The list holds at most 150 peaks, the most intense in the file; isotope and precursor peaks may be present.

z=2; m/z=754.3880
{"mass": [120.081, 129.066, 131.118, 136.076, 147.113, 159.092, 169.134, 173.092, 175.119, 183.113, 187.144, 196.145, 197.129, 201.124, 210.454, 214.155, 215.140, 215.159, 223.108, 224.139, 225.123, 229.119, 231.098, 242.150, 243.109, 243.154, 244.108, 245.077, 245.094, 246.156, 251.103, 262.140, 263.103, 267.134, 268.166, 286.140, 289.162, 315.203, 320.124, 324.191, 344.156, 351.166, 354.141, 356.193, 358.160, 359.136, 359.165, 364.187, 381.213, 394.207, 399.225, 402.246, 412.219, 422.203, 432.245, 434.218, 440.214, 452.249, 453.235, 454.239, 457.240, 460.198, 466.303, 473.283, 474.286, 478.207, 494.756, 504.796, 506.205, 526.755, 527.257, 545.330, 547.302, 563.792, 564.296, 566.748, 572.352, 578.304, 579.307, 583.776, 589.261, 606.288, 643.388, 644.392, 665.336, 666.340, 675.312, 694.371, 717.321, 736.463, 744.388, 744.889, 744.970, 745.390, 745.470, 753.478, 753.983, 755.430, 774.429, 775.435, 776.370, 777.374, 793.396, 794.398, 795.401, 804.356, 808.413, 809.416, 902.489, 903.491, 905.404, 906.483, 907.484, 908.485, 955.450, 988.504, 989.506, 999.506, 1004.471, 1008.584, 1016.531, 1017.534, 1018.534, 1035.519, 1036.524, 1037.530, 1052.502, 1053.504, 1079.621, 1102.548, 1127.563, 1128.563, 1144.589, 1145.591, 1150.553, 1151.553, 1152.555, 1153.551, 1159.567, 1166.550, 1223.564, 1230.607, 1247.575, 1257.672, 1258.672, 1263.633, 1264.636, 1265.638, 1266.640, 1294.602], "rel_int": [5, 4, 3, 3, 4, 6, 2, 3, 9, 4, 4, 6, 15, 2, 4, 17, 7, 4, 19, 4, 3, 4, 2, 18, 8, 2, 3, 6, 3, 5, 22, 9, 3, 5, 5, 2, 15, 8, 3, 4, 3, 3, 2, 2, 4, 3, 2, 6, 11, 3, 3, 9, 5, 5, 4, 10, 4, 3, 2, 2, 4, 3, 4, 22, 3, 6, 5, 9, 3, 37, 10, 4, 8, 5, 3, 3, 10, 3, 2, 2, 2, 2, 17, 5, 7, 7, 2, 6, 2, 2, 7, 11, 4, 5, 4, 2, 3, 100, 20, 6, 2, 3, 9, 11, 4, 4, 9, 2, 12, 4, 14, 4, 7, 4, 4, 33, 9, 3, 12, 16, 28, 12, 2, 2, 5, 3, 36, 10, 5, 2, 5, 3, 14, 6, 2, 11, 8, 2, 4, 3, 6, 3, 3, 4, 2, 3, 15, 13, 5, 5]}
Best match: SYLQNQMAVALGGR
Estimated confidence: firm, 99%
PTMs: none; Monoisotopic mass: 1506.7613 Da; Precursor mass error: +0.1 ppm; Intensity explained: 27%; Cleavages seen: 11 of 13; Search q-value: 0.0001
Marked peaks:
- 136.076: immonium Y
- 175.119: y(1)
- 223.108: a(2)
- 242.150: int. AVA
- 243.154: int. AVA 13C
- 251.103: b(2)
- 289.162: y(3)
- 356.193: int. LQN
- 364.187: b(3)
- 402.246: y(4)
- 473.283: y(5)
- 474.286: y(5) 13C
- 572.352: y(6)
- 589.261: b(5)-17
- 606.288: b(5)
- 643.388: y(7)
- 644.392: y(7) 13C
- 717.321: b(6)-17
- 774.429: y(8)
- 775.435: y(8) 13C
- 902.489: y(9)
- 903.491: y(9) 13C
- 999.506: y(10)-17
- 1016.531: y(10)
- 1017.534: y(10) 13C
- 1018.534: y(10) 13C2
- 1127.563: y(11)-17
- 1128.563: y(11)-17 13C
- 1144.589: y(11)
- 1145.591: y(11) 13C
- 1257.672: y(12)
- 1258.672: y(12) 13C
Likely interfering peptide: LTAGNPM[Oxidation]NFLGMAR/2 at m/z 754.87, with b(2) 215.140, y(2) 246.156, y(4) 434.218, b(5) 457.240, y(5) 547.302, y(6) 694.371, y(7) 808.413, y(8) 955.450, y(9) 1052.502, y(10) 1166.550, y(11) 1223.564, y(12) 1294.602

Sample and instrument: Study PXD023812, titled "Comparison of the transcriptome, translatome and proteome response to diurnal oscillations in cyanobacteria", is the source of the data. Source species: Synechocystis sp. PCC 6803 substr. GT-I. Sample conditions: strain: PCC 6803 substrain GT-I; material: cells; medium: BG-11; setting: turbidostat photobioreactor, artificial day-night light regime, 7% CO2. The peptides come from proteins digested with trypsin. Fragmentation by HCD; spectra measured on Q Exactive HF.